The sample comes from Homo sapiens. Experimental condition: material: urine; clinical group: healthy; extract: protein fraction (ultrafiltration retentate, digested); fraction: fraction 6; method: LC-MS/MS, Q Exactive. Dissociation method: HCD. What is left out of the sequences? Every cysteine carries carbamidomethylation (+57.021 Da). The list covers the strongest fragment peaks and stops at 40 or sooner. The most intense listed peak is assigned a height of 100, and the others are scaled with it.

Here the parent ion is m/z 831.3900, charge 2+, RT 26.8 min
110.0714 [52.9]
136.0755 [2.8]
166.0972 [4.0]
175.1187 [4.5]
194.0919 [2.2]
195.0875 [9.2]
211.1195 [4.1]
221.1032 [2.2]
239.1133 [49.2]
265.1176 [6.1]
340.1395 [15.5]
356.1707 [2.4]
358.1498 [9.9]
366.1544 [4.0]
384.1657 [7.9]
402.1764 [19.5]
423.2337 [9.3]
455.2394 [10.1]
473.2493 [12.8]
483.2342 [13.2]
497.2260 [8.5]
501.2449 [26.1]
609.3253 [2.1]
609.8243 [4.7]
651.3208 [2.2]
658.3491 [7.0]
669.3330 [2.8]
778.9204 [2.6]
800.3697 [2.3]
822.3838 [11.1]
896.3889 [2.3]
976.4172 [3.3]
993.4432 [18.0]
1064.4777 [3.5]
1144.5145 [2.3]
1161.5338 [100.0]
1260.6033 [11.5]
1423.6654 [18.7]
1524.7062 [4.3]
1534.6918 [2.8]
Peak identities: 110.0714 Imm-H | 136.0755 Imm-Y | 175.1187 y1 | 211.1195 a2 | 221.1032 b2-H2O | 239.1133 b2 | 265.1176 int. TY | 384.1657 b3-H2O | 402.1764 b3 | 423.2337 y3 | 473.2493 a4 | 483.2342 b4-H2O | 497.2260 y8(2+) | 501.2449 b4 | 651.3208 b6-H2O | 669.3330 b6 | 822.3838 precursor-H2O(2+) | 896.3889 y7 | 976.4172 y8-NH3 | 993.4432 y8 | 1064.4777 y9 | 1144.5145 y10-NH3 | 1161.5338 y10 | 1260.6033 y11 | 1423.6654 y12 | 1524.7062 y13
Putative peptide: HTYVPAPPCTDFTR
Match confidence: 99%
PTMs: only the fixed ones
Formula: C74H108N20O22S
Protein's organism: Homo sapiens
Precursor neutral mass: 1660.765 Da